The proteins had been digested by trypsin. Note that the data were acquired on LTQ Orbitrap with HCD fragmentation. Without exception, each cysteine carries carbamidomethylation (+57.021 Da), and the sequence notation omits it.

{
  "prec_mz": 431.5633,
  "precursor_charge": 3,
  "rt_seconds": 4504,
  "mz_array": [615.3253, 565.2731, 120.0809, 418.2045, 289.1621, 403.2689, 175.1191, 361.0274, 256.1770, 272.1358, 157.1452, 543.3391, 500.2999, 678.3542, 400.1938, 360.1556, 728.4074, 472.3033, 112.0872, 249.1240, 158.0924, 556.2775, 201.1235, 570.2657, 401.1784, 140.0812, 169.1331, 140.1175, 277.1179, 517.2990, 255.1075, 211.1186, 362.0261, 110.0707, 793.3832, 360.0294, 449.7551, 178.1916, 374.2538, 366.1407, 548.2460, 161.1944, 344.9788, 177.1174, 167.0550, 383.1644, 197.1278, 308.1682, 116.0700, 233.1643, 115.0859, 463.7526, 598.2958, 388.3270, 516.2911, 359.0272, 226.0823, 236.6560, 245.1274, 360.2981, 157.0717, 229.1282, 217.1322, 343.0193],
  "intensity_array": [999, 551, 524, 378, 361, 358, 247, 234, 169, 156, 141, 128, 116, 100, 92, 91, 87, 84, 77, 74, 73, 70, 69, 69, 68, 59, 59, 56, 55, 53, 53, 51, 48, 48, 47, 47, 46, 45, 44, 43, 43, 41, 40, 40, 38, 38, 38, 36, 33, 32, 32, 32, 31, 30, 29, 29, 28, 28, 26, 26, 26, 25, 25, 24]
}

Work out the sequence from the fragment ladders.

The 3+ precursor at m/z 431.5633 corresponds to a neutral mass of 1291.668 Da.

y fragments, read from the C-terminus, starting with one water and one proton (19.018):
y1 175.1191: +156.1013 = R
y2 289.1621: +114.0430 = N
y3 418.2045: +129.0424 = E
y4 565.2731: +147.0686 = F
y5 678.3542: +113.0811 = L/I
y6 793.3832: +115.0290 = D
Subtracting the last y ion from MH+: 499.29 = a gap, not read here

b series, read from the N-terminus, beginning at a proton (1.007):
b2 256.1770: +255.1697 = a gap (could be R + V, in either order)
b4 500.2999: +244.1229 = a gap (could be F + P, or L/I + M, in either order)
b5 615.3253: +115.0254 = D
b6 728.4074: +113.0821 = L/I

Partial sequence: <gap 255.1697><gap 244.1229>DLFENR. Each L may be isoleucine.

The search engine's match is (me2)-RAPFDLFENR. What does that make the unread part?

255.1697: (me2)-RA, 255.170 by calculation
244.1229: PF, 244.121 by calculation
Calculated mass 1291.667 Da; observed 1291.668 Da.

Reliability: fairly high
Interpreted peaks: 615.3253 b5; 565.2731 y4; 120.0809 b2-NH3++; 418.2045 y3; 289.1621 y2; 175.1191 y1; 256.1770 b2; 272.1358 y2-NH3; 157.1452 a1; 500.2999 b4; 678.3542 y5; 400.1938 y3-H2O; 360.1556 PFD internal; 728.4074 b6; 472.3033 a4; 112.0872 immonium R-NH3; 249.1240 FE-CO internal; 158.0924 y1-NH3; 401.1784 y3-NH3; 277.1179 FE internal; 793.3832 y6; 548.2460 y4-NH3; 177.1174 b3++; 308.1682 b5++; 598.2958 b5-NH3; 245.1274 PF internal; 217.1322 PF-CO internal